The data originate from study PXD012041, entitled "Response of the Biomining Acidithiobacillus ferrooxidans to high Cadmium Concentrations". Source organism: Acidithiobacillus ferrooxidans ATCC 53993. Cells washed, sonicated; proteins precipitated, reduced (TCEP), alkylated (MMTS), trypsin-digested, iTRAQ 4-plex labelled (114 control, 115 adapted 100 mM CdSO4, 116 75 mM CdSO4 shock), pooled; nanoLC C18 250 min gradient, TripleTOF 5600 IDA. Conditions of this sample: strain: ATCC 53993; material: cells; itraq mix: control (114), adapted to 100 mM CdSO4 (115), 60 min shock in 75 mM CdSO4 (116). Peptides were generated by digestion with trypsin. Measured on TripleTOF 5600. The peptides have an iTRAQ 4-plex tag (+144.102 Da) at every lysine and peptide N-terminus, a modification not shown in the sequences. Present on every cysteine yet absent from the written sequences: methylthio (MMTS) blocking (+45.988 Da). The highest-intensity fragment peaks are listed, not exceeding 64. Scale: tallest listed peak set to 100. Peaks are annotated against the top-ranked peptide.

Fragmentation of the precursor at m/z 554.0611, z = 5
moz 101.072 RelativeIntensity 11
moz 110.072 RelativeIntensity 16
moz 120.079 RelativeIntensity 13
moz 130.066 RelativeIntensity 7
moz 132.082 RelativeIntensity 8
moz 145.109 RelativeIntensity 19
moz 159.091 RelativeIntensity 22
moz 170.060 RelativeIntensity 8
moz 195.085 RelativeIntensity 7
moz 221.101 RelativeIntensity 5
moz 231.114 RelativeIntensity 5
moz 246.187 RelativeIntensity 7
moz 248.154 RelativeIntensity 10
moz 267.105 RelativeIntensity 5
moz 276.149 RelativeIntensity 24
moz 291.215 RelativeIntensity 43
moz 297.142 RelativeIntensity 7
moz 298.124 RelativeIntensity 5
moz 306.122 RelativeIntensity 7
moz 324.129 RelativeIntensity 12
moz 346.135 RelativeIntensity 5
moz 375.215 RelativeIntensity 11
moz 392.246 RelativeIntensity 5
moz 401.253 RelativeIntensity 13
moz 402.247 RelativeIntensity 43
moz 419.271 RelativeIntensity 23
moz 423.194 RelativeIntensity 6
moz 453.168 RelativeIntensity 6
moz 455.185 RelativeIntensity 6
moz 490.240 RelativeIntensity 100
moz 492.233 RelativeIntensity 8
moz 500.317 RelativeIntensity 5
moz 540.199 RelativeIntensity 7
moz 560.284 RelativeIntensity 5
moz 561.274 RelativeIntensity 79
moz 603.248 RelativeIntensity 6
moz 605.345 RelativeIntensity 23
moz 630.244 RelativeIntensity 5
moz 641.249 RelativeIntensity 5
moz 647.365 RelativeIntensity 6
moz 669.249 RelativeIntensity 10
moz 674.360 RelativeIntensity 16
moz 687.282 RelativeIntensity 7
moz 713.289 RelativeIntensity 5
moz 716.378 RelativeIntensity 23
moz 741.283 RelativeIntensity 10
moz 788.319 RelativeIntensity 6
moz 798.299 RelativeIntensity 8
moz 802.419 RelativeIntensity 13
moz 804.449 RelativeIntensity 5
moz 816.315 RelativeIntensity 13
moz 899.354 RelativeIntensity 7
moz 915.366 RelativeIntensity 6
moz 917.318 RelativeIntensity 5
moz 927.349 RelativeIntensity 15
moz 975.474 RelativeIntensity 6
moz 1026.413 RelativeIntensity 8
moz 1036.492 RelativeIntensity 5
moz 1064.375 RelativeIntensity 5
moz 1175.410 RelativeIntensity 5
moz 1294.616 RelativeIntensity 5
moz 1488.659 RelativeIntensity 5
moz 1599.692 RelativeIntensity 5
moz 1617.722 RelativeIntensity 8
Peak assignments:
y1+ +K: 291.215
y2+ +Q: 419.271
y3+ +W: 605.345
y5+ +AQ: 804.449
b1+ +M: 276.149
b2+ +V: 375.215
b3+ +D: 490.240
b4+ +A: 561.274
b5+ +L: 674.360
b6+ +Q: 802.419
b10+: 1294.616
b12+ +HG: 1488.659
b13+ +E: 1617.722
y2-NH3+: 402.247
y4-NH3+: 716.378
b13-H2O+: 1599.692
a1+: 248.154
int HG: 195.085
int EH: 267.105
int EHG: 324.129
int HGEV: 423.194
int EEHG: 453.168
Q immonium: 101.072
H immonium: 110.072
F immonium: 120.079
W immonium: 159.091
intact tag: 145.109
Leading candidate: MVDALQFSEEHGEVCPAQWQK [99%]
Monoisotopic mass: 2765.2855 Da; Mass error: -5.9 ppm; Explained intensity: 69%; Order not fixed by the main ion series: F7-E10, H11-G12, V14-P16, A17-Q18